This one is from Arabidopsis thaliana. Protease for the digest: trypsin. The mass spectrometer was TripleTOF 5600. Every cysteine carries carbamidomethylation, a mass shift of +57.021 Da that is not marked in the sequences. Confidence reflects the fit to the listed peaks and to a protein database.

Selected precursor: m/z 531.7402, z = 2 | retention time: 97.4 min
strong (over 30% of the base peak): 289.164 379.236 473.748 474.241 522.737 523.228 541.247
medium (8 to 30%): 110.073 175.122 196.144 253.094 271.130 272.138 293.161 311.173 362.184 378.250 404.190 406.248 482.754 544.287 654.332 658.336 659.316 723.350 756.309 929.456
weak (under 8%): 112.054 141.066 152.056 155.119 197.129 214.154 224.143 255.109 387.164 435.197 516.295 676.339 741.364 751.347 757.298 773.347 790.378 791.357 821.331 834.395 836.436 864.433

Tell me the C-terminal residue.
Arginine (R)

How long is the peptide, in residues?
The peptide is 8 residues long.

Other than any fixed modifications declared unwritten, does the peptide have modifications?
Yes: phosphorylation on S3.

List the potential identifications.
1) QLS[Phospho]IHDNR (prob. 99%)

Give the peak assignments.
289.164 y2, 541.247 y4, 522.737 p-H2O 2+, 523.228 p-NH3 2+, 404.190 y3, 723.350 y6-H3PO4, 272.138 y2-NH3, 110.073 imm(H), 654.332 y5, 482.754 p-H3PO4 2+, 253.094 HD internal, 311.173 b3-H3PO4, 175.122 y1, 271.130 y4 2+, 362.184 y6-H3PO4 2+, 756.309 b6-H2O, 387.164 y3-NH3, 214.154 a2, 821.331 y6, 676.339 b6-H3PO4, 224.143 b2-H2O, 836.436 y7-H3PO4, 790.378 b7-H3PO4, 757.298 b6-NH3

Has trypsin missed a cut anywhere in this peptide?
No missed cleavages.

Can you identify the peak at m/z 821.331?
m/z 821.331, ion y6, the last 6 residues (SIHDNR), charge 1+.